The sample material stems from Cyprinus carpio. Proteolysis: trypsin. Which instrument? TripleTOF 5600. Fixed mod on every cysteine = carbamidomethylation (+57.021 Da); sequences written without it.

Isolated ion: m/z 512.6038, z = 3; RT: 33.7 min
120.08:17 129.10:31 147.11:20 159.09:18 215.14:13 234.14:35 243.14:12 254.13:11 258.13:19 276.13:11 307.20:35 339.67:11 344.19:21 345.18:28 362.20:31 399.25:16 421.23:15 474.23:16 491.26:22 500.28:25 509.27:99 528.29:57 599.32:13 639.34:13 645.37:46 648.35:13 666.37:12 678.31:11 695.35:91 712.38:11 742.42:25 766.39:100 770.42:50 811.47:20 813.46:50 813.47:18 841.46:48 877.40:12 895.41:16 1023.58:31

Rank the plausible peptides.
{"NRKELEAWFQSK": 0.99}

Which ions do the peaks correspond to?
120.08 is imm(F) | 129.10 is y1-H2O+ | 147.11 is y1+ | 159.09 is imm(W) | 234.14 is y2+ | 254.13 is b2-NH3+ | 276.13 is internal FQ | 339.67 is y5-NH3++ | 344.19 is y3-H2O+ | 345.18 is y3-NH3+ | 362.20 is y3+ | 399.25 is b3+ | 421.23 is b7++ | 491.26 is y4-H2O+ | 509.27 is y4+ | 528.29 is b4+ | 695.35 is y5+ | 742.42 is a6+ | 766.39 is y6+ | 770.42 is b6+ | 813.46 is a7+ | 841.46 is b7+ | 895.41 is y7+

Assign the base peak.
That peak, m/z 766.39, is y6+: the last 6 residues (AWFQSK), charge 1+.

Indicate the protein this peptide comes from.
Keratin, type I cytoskeletal 13-like (LOC109106327, A0A8C2KHW3), residues 297 to 308; it is shared, with other genes numbering 2.

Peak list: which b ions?
b3, b4, b6 and b7.

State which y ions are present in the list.
y1, y2, y3, y4, y5, y6 and y7.